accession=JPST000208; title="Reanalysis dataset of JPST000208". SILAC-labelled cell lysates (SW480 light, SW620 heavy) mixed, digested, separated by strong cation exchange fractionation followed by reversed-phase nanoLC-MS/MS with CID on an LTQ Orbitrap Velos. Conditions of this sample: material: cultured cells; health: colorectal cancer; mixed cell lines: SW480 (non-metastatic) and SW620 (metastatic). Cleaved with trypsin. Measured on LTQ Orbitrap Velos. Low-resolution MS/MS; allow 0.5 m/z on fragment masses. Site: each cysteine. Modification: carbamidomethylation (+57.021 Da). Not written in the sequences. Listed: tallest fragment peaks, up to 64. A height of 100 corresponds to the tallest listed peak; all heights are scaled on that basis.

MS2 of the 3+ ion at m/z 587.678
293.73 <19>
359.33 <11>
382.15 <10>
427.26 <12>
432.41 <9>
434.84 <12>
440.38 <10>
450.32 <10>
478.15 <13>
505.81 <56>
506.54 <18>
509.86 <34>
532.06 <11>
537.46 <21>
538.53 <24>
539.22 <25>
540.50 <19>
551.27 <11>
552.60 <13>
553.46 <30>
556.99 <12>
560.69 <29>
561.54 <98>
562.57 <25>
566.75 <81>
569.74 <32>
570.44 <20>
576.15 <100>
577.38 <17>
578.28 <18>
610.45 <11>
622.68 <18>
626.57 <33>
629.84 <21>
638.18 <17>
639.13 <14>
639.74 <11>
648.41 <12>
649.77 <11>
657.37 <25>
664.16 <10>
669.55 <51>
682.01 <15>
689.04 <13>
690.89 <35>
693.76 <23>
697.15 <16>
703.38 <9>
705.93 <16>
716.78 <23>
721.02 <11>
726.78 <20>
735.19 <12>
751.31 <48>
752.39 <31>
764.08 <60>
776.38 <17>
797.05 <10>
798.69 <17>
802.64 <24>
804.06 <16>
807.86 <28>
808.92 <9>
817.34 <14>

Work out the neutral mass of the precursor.
Taking the proton mass 1.00728 off the m/z and then multiplying by 3 gives 1760.012 Da.

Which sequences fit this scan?
FSFKKPFKLSGLSFK
Estimated confidence: 0.99

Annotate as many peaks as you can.
382.15 → b3
440.38 → y8(2+)
505.81 → b8(2+)
509.86 → y13(3+)
551.27 → y5
553.46 → b9-18(2+) or y10-18(2+)
626.57 → y11(2+)
638.18 → y6 or b5
690.89 → b12(2+) or y12(2+)
751.31 → y7
764.08 → y13(2+)
807.86 → b14(2+) or y14(2+)

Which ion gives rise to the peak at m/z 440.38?
m/z 440.38 is identified as y8(2+), representing the last 8 residues (KLSGLSFK), charge 2+.

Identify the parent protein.
MARCKS-related protein (MARCKSL1, P49006), residues 92 to 106.